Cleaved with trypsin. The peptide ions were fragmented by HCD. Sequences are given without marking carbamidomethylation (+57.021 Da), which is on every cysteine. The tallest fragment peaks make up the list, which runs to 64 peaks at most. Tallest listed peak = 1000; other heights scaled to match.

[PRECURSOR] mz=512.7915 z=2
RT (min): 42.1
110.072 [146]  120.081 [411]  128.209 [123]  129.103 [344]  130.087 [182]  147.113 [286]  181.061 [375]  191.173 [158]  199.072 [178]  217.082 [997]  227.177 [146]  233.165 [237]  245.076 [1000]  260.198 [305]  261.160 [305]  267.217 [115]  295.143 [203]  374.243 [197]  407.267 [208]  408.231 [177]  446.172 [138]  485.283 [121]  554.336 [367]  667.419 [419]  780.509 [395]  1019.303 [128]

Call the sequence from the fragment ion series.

The precursor ion (m/z 512.7915, charge 2+) has a neutral mass of 1023.568 Da.

With water plus a proton (19.018) as the starting point, the y ladder from the C-terminus reads:
y1 147.113: +128.095 = K
y2 260.198: +113.085 = L/I
y3 407.267: +147.069 = F
y4 554.336: +147.069 = F
y5 667.419: +113.083 = L/I
y6 780.509: +113.090 = L/I
Gap between the last y ion and the whole peptide (MH+): 244.07 = a gap consistent with D + E

That gives [244.07]LLFFLK; these steps do not settle the rest. Leu and Ile weigh the same, so both are written L.

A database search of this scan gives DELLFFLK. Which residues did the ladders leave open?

244.07: DE, 244.070 by calculation
The whole peptide comes to 1023.564 Da, against 1023.568 measured.

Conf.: secure
Annotation: 147.11 (y1) | 260.20 (y2) | 407.27 (y3) | 554.34 (y4) | 667.42 (y5) | 780.51 (y6) | 245.08 (b2) | 129.10 (y1-H2O) | 130.09 (y1-NH3) | 217.08 (a2) | 227.18 (int LL) | 233.17 (int LF-CO) | 261.16 (int LF) | 295.14 (int FF) | 374.24 (int LLF) | 408.23 (int LFF) | 120.08 (immonium F)